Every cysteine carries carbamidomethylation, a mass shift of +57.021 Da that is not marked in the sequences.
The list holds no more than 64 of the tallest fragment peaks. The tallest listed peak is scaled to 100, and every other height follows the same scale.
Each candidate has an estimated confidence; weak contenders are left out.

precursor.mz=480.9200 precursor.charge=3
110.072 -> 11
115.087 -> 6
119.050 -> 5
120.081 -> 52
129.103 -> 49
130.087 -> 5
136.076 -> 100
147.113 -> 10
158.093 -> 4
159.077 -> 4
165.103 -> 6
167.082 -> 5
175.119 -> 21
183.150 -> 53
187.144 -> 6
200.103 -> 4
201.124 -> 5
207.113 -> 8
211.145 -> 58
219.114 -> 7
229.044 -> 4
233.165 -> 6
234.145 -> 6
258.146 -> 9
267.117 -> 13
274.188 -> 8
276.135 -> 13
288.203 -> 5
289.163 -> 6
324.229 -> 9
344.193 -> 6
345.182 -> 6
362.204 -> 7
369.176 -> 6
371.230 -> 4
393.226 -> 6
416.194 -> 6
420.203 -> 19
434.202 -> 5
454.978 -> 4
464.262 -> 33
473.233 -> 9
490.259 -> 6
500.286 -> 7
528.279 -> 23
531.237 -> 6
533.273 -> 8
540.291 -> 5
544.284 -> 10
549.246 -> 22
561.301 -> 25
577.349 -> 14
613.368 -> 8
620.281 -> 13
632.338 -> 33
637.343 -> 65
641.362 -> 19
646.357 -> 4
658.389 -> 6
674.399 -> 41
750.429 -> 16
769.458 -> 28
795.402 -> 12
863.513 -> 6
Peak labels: imm F 120.081 | y1-18 129.103 | y1-17 130.087 | imm Y 136.076 | y1 147.113 | y2 234.145 | int. SAV 258.146 | b2 276.135 | y3-18 344.193 | y3 362.204 | int. SAVL 371.230 | b4-18 416.194 | b4 434.202 | y4-17 473.233 | y4 490.259 | b5 533.273 | y5 561.301 | y6 632.338 | b6 646.357 | y7 795.402
Interpretation: FQSAVLYAAQQSK
Estimated confidence: 99%
Mods: none; Elemental formula: C65H101N17O20; Theoretical neutral mass: 1439.7409 Da; Precursor error: -1.9 ppm; Intensity explained: 37%; Protein: Beta-mannosidase (MANBA, O00462); Species: Homo sapiens

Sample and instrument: Derived from Homo sapiens. The sample: strain: HEK293T; material: cells; method: Q Exactive, data-dependent MS/MS. Protein digestion was performed with trypsin. How were the ions fragmented? By HCD.